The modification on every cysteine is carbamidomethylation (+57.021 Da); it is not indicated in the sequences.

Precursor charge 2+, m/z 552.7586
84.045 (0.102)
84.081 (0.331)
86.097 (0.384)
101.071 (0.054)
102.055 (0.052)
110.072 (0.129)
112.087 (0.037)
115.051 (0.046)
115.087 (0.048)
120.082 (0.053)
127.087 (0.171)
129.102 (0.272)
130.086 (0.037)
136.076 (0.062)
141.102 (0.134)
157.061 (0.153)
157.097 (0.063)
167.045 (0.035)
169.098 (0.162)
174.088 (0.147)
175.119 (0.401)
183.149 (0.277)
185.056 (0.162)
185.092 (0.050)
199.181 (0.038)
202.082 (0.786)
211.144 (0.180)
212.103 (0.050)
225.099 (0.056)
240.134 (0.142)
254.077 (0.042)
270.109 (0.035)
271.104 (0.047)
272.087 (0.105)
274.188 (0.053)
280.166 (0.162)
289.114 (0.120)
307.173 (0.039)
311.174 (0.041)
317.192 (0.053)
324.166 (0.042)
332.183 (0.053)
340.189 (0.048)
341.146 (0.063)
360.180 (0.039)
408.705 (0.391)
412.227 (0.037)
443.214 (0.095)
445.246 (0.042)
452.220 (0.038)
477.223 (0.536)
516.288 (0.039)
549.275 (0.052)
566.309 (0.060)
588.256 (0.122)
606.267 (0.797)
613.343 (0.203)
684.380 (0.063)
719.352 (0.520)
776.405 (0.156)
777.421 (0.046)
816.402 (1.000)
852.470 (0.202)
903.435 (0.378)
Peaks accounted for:
175.12: y1 +R
317.19: y3 +AA
477.22: y4 +C
606.27: y5 +E
719.35: y6 +L
360.18: y6^2
816.40: y7 +P
408.71: y7^2
903.44: y8 +S
452.22: y8^2
202.08: b2 +SN
289.11: b3 +S
588.26: y5-H2O
443.21: y8-H2O^2
185.06: b2-NH3
271.10: b3-H2O
272.09: b3-NH3
174.09: a2
157.10: int SP-CO
183.15: int PL-CO
185.09: int SP
211.14: int PL
340.19: int PLE
84.05: imm E-H2O
86.10: imm L/I
102.06: imm E
112.09: imm R-NH3
Assignment: SNSPLECAAR
Certainty: firm
Modifications: only the fixed ones
Molecular formula: C43H73N15O17S
Monoisotopic mass: 1103.5030 Da
Cleavages seen: 7 of 9
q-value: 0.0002

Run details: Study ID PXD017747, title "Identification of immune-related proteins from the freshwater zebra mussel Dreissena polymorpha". Sample species: Dreissena polymorpha. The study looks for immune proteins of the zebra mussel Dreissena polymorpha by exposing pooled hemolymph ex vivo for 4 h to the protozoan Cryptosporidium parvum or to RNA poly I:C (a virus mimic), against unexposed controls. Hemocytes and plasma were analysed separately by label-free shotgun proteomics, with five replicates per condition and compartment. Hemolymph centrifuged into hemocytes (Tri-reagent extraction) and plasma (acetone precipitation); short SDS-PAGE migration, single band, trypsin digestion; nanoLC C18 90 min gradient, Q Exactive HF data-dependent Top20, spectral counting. Proteolysis was carried out with trypsin. Measurements were performed with Q Exactive HF as the instrument.